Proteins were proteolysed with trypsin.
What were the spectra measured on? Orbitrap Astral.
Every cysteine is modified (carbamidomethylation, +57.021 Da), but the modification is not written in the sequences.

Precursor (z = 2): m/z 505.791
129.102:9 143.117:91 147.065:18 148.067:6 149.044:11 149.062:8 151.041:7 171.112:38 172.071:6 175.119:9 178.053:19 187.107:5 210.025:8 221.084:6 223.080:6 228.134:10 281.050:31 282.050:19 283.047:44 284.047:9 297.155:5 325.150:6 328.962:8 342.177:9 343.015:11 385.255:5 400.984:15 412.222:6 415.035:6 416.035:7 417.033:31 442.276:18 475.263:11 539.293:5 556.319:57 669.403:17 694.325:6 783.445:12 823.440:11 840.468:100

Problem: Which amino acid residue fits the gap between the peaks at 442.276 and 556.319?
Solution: They sit 114.043 apart, and that matches asparagine (N) (residue mass 114.043).

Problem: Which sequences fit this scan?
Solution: AVGNINGPIR
Posterior probability: 99%
Next best: n/a

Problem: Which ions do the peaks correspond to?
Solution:
ion	m/z
y1 +R	175.119
y3 +PI	385.255
y4 +G	442.276
y5 +N	556.319
y6 +I	669.403
y7 +N	783.445
y8 +G	840.468
b2 +AV	171.112
b3 +G	228.134
b4 +N	342.177
y5-NH3	539.293
y8-NH3	823.440
y8-NH3 2+	412.222
b4-NH3	325.150
a2	143.117
internal GN	172.071